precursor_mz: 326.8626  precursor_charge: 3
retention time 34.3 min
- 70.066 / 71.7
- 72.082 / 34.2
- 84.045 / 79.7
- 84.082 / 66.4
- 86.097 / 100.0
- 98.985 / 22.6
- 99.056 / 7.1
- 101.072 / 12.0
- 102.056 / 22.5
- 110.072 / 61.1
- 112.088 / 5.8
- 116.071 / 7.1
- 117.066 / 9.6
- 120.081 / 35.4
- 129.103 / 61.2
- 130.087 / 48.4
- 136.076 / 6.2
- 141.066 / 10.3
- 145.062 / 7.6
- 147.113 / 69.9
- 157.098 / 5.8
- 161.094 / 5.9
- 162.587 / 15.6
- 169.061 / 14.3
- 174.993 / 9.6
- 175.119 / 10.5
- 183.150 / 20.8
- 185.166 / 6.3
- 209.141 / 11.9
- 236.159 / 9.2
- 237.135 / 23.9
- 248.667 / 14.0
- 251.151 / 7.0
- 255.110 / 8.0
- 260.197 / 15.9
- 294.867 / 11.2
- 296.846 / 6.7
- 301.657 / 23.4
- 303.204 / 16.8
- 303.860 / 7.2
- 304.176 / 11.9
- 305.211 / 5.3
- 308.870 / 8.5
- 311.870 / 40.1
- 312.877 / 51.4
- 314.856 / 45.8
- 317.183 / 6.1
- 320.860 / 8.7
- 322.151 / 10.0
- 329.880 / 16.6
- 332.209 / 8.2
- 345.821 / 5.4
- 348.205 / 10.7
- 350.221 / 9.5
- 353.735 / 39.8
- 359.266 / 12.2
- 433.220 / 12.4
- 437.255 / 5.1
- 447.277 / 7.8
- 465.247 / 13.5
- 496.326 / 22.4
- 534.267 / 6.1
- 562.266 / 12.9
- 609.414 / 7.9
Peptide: QGSPIHVLK
Estimated confidence: 0.99
Chemical formula: C44H75N13O12
Monoisotopic mass: 977.5658 Da
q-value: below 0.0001
From protein: Angio-associated migratory cell protein (AAMP, Q13685)
Stretches of unproven order: Q1-S3
Interpreted peaks:
147.113,y(1)
260.197,y(2)
359.266,y(3)
496.326,y(4)
248.667,y(4)^2+
609.414,y(5)
305.211,y(5)^2+
353.735,y(6)^2+
236.159,y(6)^3+
129.103,y(1)-18
130.087,y(1)-17
169.061,b(2)-17
255.110,b(3)-18
465.247,b(5)-18
301.657,b(6)-18^2+
101.072,a(1)
320.860,p-18^3+
117.066,GS-28 internal
145.062,GS internal
209.141,HV-28 internal
237.135,HV internal
251.151,IH internal
348.205,PIH internal
350.221,IHV internal
70.066,imm(P)
72.082,imm(V)
84.045,imm(Q-17)
84.082,imm(K-17)
86.097,imm(L/I)
110.072,imm(H)

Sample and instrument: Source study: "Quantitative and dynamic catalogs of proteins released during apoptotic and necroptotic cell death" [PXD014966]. Derived from Homo sapiens. Experimental condition: time: 7 h; method: label-free. Proteins were digested with trypsin. Fragment ions were generated by HCD.